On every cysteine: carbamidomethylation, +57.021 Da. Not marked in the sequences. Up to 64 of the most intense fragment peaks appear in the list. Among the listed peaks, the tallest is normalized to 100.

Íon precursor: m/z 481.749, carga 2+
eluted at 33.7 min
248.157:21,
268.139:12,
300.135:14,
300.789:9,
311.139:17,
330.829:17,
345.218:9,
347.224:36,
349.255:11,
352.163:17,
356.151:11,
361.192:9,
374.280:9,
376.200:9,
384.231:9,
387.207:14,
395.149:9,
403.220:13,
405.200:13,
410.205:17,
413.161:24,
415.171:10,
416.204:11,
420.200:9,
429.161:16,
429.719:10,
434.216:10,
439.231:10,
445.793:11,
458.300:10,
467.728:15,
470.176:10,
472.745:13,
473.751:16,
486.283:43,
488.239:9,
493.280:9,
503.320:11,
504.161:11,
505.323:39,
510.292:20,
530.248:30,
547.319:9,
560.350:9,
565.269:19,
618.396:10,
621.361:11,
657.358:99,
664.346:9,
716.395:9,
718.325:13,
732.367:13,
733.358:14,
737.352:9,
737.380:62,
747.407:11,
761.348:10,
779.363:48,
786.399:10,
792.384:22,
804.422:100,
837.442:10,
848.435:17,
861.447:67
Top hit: TGFFYVTK, probability 0.99
PTMs: none
Calculated mass: 961.4909 Da
Bond coverage: 6 of 7
Taxon: Caulobacter vibrioides
Measured neutral mass: 961.483 Da
Order not fixed by the main ion series: T7-K8
Identified fragments: 248.157 y2, 347.224 y3, 352.163 internal-GFF, 410.205 internal-FYV, 472.745 precursor-H2O(2+), 510.292 y4, 657.358 y5, 786.399 y6-H2O, 804.422 y6, 861.447 y7

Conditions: Source organism: Caulobacter vibrioides NA1000. Sample conditions: strain: NA1000; medium: PYE. The digestion used trypsin. Tandem mass spectra were obtained on timsTOF Pro.